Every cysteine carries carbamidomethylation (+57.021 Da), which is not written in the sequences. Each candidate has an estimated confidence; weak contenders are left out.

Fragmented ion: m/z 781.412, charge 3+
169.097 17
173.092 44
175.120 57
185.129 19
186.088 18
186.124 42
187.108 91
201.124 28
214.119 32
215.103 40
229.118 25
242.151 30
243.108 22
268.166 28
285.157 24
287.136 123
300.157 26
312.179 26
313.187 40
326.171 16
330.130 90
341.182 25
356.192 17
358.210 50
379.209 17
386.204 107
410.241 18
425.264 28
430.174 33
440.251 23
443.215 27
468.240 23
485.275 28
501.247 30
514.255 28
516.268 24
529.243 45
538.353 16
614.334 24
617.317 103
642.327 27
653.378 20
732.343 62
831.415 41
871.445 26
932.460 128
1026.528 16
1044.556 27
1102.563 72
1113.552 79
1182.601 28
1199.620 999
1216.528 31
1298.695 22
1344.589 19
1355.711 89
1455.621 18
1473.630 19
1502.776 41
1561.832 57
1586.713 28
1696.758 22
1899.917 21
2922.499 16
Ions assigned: 175.12 (y1), 379.21 (y3), 516.27 (y4), 617.32 (y5), 732.34 (y6), 831.42 (y7), 932.46 (y8), 1102.56 (y10), 1199.62 (y11), 1298.70 (y12), 1355.71 (y13), 1502.78 (y14), 173.09 (b2), 287.14 (b3), 386.20 (b4), 485.28 (b5), 1044.56 (b11), 300.16 (y5-H2O++), 1182.60 (y11-NH3), 358.21 (a4), 186.09 (internal-AN), 186.12 (internal-NV-CO), 187.11 (internal-VD-CO), 201.12 (internal-TV), 214.12 (internal-NV), 215.10 (internal-VD), 243.11 (internal-GNA), 268.17 (internal-PGI), 285.16 (internal-ANV), 313.19 (internal-NVV), 356.19 (internal-LGNA)
Putative IDs:
- TANVVLGNAFGVPGITVDTHFGR [99%]
PTMs: none; Matched intensity: 72%; Observed mass: 2341.214 Da

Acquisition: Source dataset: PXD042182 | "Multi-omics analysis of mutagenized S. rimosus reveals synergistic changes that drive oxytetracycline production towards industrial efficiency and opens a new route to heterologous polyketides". The sample was taken from Streptomyces rimosus subsp. rimosus. Experimental condition: material: cells. Proteolytic enzyme: trypsin. Acquisition was done on Q Exactive HF. Processing: isotope clusters collapsed and converted to charge 1; other peaks left as measured.